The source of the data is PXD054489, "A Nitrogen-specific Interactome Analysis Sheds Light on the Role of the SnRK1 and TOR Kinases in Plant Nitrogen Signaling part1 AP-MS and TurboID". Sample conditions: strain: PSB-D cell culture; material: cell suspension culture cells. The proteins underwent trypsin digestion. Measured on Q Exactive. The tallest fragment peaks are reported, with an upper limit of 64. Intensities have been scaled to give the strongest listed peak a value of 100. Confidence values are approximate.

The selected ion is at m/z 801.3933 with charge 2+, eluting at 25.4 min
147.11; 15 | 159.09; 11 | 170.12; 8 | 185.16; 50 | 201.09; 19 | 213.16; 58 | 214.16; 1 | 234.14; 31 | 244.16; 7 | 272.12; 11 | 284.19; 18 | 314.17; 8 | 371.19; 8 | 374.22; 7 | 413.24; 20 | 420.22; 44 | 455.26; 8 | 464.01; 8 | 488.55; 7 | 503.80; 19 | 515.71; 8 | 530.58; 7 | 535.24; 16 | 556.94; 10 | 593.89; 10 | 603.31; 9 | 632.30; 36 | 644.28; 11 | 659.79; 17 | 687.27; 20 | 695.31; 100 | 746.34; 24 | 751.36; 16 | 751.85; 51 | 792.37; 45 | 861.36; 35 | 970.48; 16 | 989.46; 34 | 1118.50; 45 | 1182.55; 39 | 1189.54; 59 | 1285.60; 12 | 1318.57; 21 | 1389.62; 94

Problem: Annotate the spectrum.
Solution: y1 = 147.11; imm(W) = 159.09; a2 = 185.16; internal AE = 201.09; b2 = 213.16; y2 = 234.14; internal AEA = 272.12; b3 = 284.19; internal LAE = 314.17; b4 = 413.24; y3 = 420.22; y4 = 535.24; y5 = 632.30; y11²⁺ = 659.79; y12²⁺ = 695.31; y6 = 746.34; y13²⁺ = 751.85; p-H2O²⁺ = 792.37; y7 = 861.36; b9 = 970.48; y8 = 989.46; y9 = 1118.50; b11 = 1182.55; y10 = 1189.54; y11 = 1318.57; y12 = 1389.62

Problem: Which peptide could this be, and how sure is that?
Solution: VLAEAEKDNPDWSK, near certain, 99%

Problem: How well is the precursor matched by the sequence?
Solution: The error is -0.8 ppm, given a calculated m/z of 801.3939.